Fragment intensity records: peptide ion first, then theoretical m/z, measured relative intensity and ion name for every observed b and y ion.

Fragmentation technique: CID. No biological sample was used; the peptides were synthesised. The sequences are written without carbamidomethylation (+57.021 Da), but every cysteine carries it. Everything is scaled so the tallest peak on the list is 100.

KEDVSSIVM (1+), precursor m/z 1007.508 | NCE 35
362.21 1 y3
373.17 3 b3
449.24 1 y4
472.24 8 b4
536.27 1 y5
559.27 7 b5
635.34 2 y6
646.30 9 b6
750.37 1 y7
759.39 74 b7
858.46 100 b8
879.41 4 y8

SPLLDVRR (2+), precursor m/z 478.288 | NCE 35
175.12 42 y1
185.09 10 b2
273.16 2 y4^2+
298.18 29 b3
329.70 7 y5^2+
331.22 4 y2
386.25 21 y6^2+
391.23 2 b7^2+
411.26 15 b4
430.29 100 y3
434.77 21 y7^2+
526.29 72 b5
545.32 29 y4
625.36 3 b6
658.40 19 y5
771.48 5 y6
781.46 43 b7

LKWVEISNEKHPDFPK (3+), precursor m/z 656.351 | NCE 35
196.12 1 y3^2+
242.19 5 b2
244.17 2 y2
264.17 1 b4^2+
302.16 1 y5^2+
370.69 3 y6^2+
385.23 1 b6^2+
391.23 6 y3
428.27 5 b3
434.74 1 y7^2+
499.26 1 y8^2+
506.26 1 y4
527.33 3 b4
550.29 1 b9^2+
556.28 4 y9^2+
599.80 4 y10^2+
603.31 9 y5
614.34 1 b10^2+
656.34 1 y11^2+
656.38 1 b5
682.87 2 b11^2+
720.86 9 y12^2+
731.40 1 b12^2+
740.37 6 y6
769.46 2 b6
770.39 20 y13^2+
788.91 10 b13^2+
856.49 1 b7
862.44 5 b14^2+
863.43 100 y14^2+
868.47 2 y7
910.97 1 b15^2+
927.48 2 y15^2+
970.54 1 b8
997.51 1 y8
1099.58 1 b9
1111.55 1 y9
1198.59 1 y10
1227.67 1 b10
1311.67 1 y11
1440.71 1 y12